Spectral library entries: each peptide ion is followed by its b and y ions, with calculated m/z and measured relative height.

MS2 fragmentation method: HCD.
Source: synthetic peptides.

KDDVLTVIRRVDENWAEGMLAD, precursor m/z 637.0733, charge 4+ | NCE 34
134.045	41	y(1)
205.082	44	y(2)
244.129	2	b(2)
318.166	2	y(3)
359.156	3	b(3)
613.995	4	b(15)³⁺
637.674	20	b(16)³⁺
680.688	10	b(17)³⁺
699.696	100	b(18)³⁺
705.907	10	b(12)²⁺
743.376	12	b(19)³⁺
770.428	2	b(13)²⁺
781.070	3	b(20)³⁺
920.489	8	b(15)²⁺
956.008	5	b(16)²⁺
1020.529	4	b(17)²⁺
1049.040	72	b(18)²⁺
1114.560	33	b(19)²⁺
1171.102	2	b(20)²⁺

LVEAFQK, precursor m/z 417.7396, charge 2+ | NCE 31
147.113	25	y(1)
213.160	31	b(2)
275.171	16	y(2)
422.240	22	y(3)
493.277	28	y(4)
622.320	100	y(5)
721.388	32	y(6)

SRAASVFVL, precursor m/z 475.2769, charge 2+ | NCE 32
132.102	14	y(1)
231.170	11	y(2)
244.140	1	b(2)
286.661	1	b(6)²⁺
315.178	1	b(3)
360.195	1	b(7)²⁺
386.215	1	b(4)
473.247	4	b(5)
572.315	47	b(6)
719.383	100	b(7)
818.452	15	b(8)

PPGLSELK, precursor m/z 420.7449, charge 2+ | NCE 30
147.113	28	y(1)
195.113	4	b(2)
260.197	33	y(2)
365.218	6	b(4)
372.219	91	y(7)²⁺
389.239	1	y(3)
452.250	4	b(5)
476.271	6	y(4)
581.293	30	b(6)
589.356	4	y(5)
646.377	26	y(6)
694.377	13	b(7)
743.430	100	y(7)

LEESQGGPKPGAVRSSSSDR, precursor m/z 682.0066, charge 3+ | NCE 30
175.119	34	y(1)
243.134	35	b(2)
372.177	13	b(3)
559.781	42	y(11)²⁺
672.355	24	y(13)²⁺
700.866	39	y(14)²⁺
729.376	100	y(15)²⁺
793.406	31	y(16)²⁺
836.922	39	y(17)²⁺
893.444	9	y(8)
901.443	49	y(18)²⁺
935.451	28	b(19)²⁺

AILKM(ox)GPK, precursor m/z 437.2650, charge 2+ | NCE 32
147.113	97	y(1)
185.128	56	b(2)
244.166	41	y(2)
287.175	23	b(5)²⁺
301.187	27	y(3)
345.204	43	y(6)²⁺
401.746	16	y(7)²⁺
448.222	39	y(4)
576.317	56	y(5)
689.401	100	y(6)
727.417	9	b(7)

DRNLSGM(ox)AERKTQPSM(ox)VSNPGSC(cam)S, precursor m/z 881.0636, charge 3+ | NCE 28
266.081	18	y(2)
353.113	7	y(3)
507.187	100	y(5)
621.230	8	y(6)
752.370	25	b(13)²⁺
917.930	6	b(16)²⁺
967.465	5	b(17)²⁺
1010.981	9	b(18)²⁺
1068.002	70	b(19)²⁺
1138.450	4	y(11)
1145.039	5	b(21)²⁺
1188.555	6	b(22)²⁺

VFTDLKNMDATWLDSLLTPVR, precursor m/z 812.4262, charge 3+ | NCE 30
175.119	12	y(1)
247.144	19	b(2)
371.240	55	y(3)
463.219	5	b(4)
472.288	91	y(4)
576.303	6	b(5)
585.372	91	y(5)
618.800	3	b(11)²⁺
698.456	22	y(6)
711.840	4	b(12)²⁺
785.488	41	y(7)
818.441	3	b(7)
900.515	100	y(8)
949.481	4	b(8)
1013.599	39	y(9)
1064.508	6	b(9)
1135.545	11	b(10)
1199.678	11	y(10)
1236.593	27	b(11)
1422.672	7	b(12)

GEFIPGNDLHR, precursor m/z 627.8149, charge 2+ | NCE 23
175.119	1	y(1)
187.071	3	b(2)
312.178	1	y(2)
334.140	43	b(3)
404.707	22	y(7)²⁺
425.262	1	y(3)
447.224	13	b(4)
461.249	6	y(8)²⁺
534.783	4	y(9)²⁺
540.289	1	y(4)
544.277	1	b(5)
601.298	1	b(6)
654.332	1	y(5)
711.353	3	y(6)
808.406	100	y(7)
921.490	3	y(8)
1068.558	1	y(9)
1080.511	1	b(10)

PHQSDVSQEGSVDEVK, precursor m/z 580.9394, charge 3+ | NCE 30
147.113	25	y(1)
235.119	20	b(2)
246.181	15	y(2)
283.122	15	b(5)²⁺
332.656	9	b(6)²⁺
338.679	4	y(6)²⁺
363.178	8	b(3)
375.224	6	y(3)
376.172	15	b(7)²⁺
440.201	7	b(8)²⁺
490.251	26	y(4)
495.741	12	y(9)²⁺
504.723	12	b(9)²⁺
565.237	58	b(5)
589.319	20	y(5)
664.305	60	b(6)
676.351	16	y(6)
733.373	100	y(7)
751.337	26	b(7)
862.415	75	y(8)
879.396	16	b(8)
990.474	64	y(9)

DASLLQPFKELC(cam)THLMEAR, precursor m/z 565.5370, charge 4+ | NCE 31
175.119	3	y(1)
187.071	25	b(2)
246.156	17	y(2)
274.103	9	b(3)
378.695	6	y(6)²⁺
463.232	2	y(11)³⁺
506.239	13	y(4)
509.234	4	y(8)²⁺
512.255	2	y(12)³⁺
544.606	34	y(13)³⁺
587.292	2	y(14)³⁺
619.323	15	y(5)
624.987	19	y(15)³⁺
630.297	5	y(10)²⁺
662.682	10	y(16)³⁺
691.692	45	y(17)³⁺
694.345	17	y(11)²⁺
756.382	6	y(6)
767.879	8	y(12)²⁺
816.405	100	y(13)²⁺
857.430	6	y(7)
877.451	2	b(15)²⁺
936.977	3	y(15)²⁺
1017.460	8	y(8)
1259.587	2	y(10)

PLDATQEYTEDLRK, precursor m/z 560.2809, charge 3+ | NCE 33
147.113	8	y(1)
211.144	26	b(2)
266.166	2	y(4)²⁺
303.214	8	y(2)
326.171	34	b(3)
330.687	4	y(5)²⁺
381.211	20	y(6)²⁺
397.208	25	b(4)
416.298	63	y(3)
462.743	15	y(7)²⁺
498.256	20	b(5)
527.264	5	y(8)²⁺
531.325	34	y(4)
591.293	11	y(9)²⁺
626.314	23	b(6)
641.817	15	y(10)²⁺
660.367	51	y(5)
677.336	16	y(11)²⁺
734.849	42	y(12)²⁺
755.357	36	b(7)
761.415	100	y(6)
791.391	28	y(13)²⁺
918.420	3	b(8)
924.479	48	y(7)
1053.521	28	y(8)
1181.580	8	y(9)
1282.627	2	y(10)